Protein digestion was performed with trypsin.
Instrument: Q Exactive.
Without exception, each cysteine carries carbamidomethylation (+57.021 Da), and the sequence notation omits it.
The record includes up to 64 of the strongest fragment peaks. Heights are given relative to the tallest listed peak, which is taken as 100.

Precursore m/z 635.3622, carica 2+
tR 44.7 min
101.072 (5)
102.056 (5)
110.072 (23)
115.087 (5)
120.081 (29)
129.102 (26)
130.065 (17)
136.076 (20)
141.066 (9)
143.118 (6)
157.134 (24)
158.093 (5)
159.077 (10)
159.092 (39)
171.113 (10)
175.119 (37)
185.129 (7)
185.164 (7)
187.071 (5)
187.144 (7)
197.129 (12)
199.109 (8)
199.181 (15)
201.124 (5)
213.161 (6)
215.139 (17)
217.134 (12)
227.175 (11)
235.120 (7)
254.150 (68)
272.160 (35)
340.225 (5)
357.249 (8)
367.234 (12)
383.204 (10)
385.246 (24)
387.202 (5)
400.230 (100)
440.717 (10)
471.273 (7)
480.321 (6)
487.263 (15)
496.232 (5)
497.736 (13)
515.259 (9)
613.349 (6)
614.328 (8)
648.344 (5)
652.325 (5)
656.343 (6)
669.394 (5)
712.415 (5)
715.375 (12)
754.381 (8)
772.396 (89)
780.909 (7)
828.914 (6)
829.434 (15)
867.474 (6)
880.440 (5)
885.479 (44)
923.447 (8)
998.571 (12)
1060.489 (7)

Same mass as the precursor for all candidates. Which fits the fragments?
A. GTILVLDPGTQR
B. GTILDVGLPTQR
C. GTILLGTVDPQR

Answer: C (GTILLGTVDPQR). Matched b and y ion counts: 7 for A, 6 for B and 11 for C.

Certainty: 0.99
Peak annotations: 400.230 [y3] | 772.396 [y7] | 254.150 [b3-H2O] | 885.479 [y8] | 175.119 [y1] | 272.160 [b3] | 385.246 [b4] | 215.139 [internal TI] | 199.181 [internal IL-CO] | 367.234 [b4-H2O] | 715.375 [y6] | 998.571 [y9] | 197.129 [internal TI-H2O] | 227.175 [internal IL] | 159.077 [b2] | 171.113 [internal LG] | 383.204 [y3-NH3] | 515.259 [y4] | 141.066 [b2-H2O] | 614.328 [y5] | 357.249 [a4] | 754.381 [y7-H2O] | 187.144 [internal TI-CO] | 480.321 [b5-H2O] | 867.474 [y8-H2O] | 143.118 [internal LG-CO] | 101.072 [immonium Q] | 158.093 [y1-NH3] | 201.124 [internal TV]